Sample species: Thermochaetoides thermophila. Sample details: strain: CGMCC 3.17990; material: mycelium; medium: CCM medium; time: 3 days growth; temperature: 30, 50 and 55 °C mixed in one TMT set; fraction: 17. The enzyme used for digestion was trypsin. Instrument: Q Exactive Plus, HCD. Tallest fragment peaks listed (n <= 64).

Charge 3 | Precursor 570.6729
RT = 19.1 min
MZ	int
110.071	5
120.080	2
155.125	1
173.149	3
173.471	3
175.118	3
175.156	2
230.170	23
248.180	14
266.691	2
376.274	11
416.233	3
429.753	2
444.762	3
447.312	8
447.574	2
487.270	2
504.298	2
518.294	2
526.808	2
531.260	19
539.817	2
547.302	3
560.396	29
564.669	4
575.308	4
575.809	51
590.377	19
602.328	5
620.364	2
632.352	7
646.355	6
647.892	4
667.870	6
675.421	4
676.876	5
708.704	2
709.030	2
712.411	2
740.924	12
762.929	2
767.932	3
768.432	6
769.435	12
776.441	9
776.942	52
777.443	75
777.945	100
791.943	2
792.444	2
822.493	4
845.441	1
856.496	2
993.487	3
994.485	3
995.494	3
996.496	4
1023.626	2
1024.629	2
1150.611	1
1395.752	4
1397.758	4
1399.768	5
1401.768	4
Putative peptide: (+229.16)-GEDK(+229.16)FDLAK(+229.16)
Est. probability: 0.99
Runners-up: -
Mods: a TMT 6/10/11-plex tag on the N-terminus, a TMT 6/10/11-plex tag on K4 and a TMT 6/10/11-plex tag on K9; Chemical formula: C69[13C]12H131N14[15N]3O22; Calculated mass: 1708.9968 Da; Precursor mass error: +0.0 ppm; Intensity explained: 35%; Backbone bonds with an ion: 8 of 8; Species: Chaetomium thermophilum; Order not fixed by the main ion series: none
Peak labels:
120.080	immonium F
230.170	cleaved tag
376.274	y1
416.233	b2
444.762	b4^2+
447.312	y2
518.294	b5^2+
531.260	b3
560.396	y3
564.669	parent-H2O^3+
575.809	b6^2+
590.377	y6^2+
602.328	int EDK(+229.16)
632.352	b7^2+
647.892	y7^2+
667.870	b8^2+
675.421	y4
712.411	y8^2+
822.493	y5
1150.611	b6